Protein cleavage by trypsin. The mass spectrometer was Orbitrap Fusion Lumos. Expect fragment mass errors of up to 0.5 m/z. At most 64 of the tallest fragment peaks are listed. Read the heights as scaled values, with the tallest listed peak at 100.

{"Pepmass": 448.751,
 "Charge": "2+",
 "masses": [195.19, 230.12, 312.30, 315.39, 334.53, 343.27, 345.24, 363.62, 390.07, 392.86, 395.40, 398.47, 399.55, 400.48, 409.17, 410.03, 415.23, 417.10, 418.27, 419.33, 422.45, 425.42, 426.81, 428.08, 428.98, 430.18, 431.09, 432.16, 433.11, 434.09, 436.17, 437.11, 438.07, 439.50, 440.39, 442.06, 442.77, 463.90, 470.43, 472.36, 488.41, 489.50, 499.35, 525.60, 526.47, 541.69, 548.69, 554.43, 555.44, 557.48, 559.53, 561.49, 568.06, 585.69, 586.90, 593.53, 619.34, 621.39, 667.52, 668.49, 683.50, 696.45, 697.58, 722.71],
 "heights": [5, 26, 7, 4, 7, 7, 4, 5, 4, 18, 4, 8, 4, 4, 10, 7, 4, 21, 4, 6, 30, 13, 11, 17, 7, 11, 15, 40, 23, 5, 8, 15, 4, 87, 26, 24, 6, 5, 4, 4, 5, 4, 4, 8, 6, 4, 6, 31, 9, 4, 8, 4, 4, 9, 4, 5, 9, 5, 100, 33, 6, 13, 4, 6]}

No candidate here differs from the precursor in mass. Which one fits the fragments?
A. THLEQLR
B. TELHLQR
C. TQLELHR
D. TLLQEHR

Option C, TQLELHR. b and y ions with a match: 2 for A, 2 for B, 11 for C and 4 for D.

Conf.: confident
Peak identities: 230.12 (b2), 312.30 (y2), 315.39 (a3), 343.27 (b3), 398.47 (y6++), 425.42 (y3), 439.50 (parent-H2O++), 472.36 (b4), 554.43 (y4), 555.44 (y4 13C), 557.48 (a5), 667.52 (y5), 668.49 (y5 13C)